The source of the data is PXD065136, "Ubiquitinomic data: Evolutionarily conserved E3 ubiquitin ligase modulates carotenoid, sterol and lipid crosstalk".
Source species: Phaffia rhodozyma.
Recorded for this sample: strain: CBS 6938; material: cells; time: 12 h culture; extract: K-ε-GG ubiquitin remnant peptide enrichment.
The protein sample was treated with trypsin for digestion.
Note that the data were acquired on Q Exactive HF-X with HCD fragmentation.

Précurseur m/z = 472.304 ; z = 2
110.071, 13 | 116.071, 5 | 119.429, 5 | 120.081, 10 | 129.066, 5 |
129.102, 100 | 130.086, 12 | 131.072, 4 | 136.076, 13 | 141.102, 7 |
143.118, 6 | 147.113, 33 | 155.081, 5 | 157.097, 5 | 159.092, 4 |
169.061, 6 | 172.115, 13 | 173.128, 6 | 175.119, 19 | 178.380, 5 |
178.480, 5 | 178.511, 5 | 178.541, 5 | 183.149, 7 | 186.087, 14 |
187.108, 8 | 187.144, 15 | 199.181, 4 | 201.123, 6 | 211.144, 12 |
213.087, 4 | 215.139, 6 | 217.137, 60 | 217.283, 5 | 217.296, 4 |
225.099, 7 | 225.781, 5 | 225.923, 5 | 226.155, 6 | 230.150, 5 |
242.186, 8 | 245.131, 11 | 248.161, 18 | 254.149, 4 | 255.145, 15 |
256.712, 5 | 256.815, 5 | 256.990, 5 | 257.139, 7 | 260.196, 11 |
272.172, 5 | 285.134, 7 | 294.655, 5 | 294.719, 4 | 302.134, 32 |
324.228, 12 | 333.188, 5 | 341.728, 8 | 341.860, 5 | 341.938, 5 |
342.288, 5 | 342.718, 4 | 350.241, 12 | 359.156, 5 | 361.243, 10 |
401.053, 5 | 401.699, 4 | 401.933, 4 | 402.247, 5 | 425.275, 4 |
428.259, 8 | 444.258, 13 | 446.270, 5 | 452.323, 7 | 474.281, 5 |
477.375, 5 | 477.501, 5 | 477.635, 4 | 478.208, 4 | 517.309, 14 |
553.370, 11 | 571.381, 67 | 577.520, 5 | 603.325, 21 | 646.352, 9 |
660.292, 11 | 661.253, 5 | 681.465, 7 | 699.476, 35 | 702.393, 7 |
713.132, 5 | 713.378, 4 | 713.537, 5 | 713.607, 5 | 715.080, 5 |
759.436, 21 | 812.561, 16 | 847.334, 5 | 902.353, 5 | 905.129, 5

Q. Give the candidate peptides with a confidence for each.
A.
1. MLKPILTK	secure

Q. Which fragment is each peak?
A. {"y1+ +K": 147.113, "y2+ +T": 248.161, "y3+ +L": 361.243, "y5+ +PI": 571.381, "y6+ +K": 699.476, "y6++": 350.241, "y7+ +L": 812.561, "b2+ +ML": 245.131, "y1-H2O+": 129.102, "y1-NH3+": 130.086, "y2-H2O+": 230.150, "y5-H2O+": 553.370, "y6-H2O+": 681.465, "y6-NH3++": 341.728, "a2+": 217.137, "int PIL": 324.228, "int PILT": 425.275, "int LKPI": 452.323}

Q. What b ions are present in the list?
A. b2.

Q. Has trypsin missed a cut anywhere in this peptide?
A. None.

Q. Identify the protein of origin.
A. Thioredoxin-like protein (A0A0F7STV2), residues 66 to 73.

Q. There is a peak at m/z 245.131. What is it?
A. The signal at m/z 245.131 corresponds to b2+, namely the first 2 residues (ML), charge 1+.